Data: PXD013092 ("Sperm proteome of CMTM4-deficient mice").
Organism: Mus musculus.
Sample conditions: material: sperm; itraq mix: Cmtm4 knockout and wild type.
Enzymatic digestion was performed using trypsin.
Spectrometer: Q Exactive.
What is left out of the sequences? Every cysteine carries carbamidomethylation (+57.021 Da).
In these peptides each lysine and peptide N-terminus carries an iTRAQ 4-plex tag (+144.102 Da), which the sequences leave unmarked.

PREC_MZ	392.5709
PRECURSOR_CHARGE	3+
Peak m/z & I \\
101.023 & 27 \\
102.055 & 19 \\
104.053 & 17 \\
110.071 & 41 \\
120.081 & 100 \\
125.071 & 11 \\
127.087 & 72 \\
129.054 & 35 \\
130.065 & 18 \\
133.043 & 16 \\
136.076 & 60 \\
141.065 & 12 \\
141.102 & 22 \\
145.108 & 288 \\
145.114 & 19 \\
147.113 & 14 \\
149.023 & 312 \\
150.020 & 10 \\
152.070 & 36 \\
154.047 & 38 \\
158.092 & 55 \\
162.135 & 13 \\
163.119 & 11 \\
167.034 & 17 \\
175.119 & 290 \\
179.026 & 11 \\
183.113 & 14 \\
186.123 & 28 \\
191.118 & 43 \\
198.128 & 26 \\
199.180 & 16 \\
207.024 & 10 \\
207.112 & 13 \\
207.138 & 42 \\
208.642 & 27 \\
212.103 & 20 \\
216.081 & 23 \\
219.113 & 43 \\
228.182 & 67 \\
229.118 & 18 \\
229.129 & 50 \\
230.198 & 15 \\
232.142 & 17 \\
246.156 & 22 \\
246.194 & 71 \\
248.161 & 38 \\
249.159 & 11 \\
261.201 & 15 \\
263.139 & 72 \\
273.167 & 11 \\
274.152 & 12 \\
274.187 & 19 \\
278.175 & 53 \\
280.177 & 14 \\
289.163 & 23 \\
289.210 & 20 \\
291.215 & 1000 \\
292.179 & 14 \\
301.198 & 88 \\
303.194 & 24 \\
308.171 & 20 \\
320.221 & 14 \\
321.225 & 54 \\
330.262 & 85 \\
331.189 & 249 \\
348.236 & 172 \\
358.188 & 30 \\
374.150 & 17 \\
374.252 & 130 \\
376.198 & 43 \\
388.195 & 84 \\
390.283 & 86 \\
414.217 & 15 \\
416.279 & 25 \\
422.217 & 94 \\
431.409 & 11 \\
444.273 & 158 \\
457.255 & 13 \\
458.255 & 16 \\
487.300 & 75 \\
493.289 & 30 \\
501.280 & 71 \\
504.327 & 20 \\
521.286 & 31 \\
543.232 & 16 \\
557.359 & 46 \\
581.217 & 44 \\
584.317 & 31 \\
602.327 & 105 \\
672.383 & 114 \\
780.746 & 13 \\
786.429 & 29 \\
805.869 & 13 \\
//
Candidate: WLLDNVK [99%]
Modified residues: only the fixed ones
Monoisotopic mass: 1174.6954 Da
Mass error: -3.8 ppm
Cleavages seen: 6 of 6
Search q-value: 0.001
Protein: Glycerol kinase (Gk, Q64516)
Protein positions: 156-162
Species: Mus musculus
Observed mass: 1174.691 Da
Residues the ladder does not order: none
Fragment assignments:
291.215	y1
390.283	y2
504.327	y3
331.189	b1
444.273	b2
557.359	b3
672.383	b4
786.429	b5
274.187	y1-NH3
487.300	y3-NH3
602.327	y4-NH3
303.194	a1
416.279	a2
145.108	cleaved tag